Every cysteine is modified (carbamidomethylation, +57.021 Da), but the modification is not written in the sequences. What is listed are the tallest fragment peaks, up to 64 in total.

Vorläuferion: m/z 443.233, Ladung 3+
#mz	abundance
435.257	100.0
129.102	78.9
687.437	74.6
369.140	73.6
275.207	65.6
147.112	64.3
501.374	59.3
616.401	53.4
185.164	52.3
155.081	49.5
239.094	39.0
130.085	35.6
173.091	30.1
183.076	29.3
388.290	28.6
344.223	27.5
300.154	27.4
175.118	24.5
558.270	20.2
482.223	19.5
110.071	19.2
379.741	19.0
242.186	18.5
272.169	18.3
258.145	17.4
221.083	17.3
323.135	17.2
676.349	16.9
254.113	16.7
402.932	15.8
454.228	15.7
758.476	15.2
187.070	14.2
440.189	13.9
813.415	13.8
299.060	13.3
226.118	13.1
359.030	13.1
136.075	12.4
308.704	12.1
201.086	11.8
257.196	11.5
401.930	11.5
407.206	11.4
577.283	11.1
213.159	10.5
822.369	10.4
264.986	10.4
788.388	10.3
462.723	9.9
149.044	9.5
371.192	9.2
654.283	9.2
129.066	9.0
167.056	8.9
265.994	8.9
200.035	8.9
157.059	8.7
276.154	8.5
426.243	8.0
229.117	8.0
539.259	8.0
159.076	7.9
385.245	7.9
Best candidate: LVSSQHVDSVEK (confident)
Modified residues: none | Chemical formula: C56H94N16O21 | Theoretical neutral mass: 1326.6779 Da | Explained intensity: 25% | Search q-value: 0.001 | Precursor neutral mass: 1326.677 Da | Order taken from the database: L1-V2, S3-Q5, D8-V10
Fragment annotation: 129.10 = y1-H2O, 147.11 = y1, 185.16 = a2, 130.09 = y1-NH3, 558.27 = y10++, 110.07 = imm H, 258.15 = y2-H2O, 676.35 = y6, 813.42 = y7, 407.21 = y7++, 577.28 = y5, 213.16 = b2, 462.72 = y8-NH3++, 276.15 = y2

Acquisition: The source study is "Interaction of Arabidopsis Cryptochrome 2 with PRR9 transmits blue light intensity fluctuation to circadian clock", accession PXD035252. The sample is from Arabidopsis thaliana. Experimental condition: genotype: PRR9:PRR9-GFP transgenic; material: seedlings; treatment: blue light 40 µmol m-2 s-1; time: 5 h blue light from ZT0 (ZT5); medium: MS medium with 3% sucrose; extract: GFP-Trap immunoprecipitation of PRR9-GFP, on-bead trypsin digest. Proteolysis: trypsin. These are HCD spectra acquired on Orbitrap Fusion Lumos.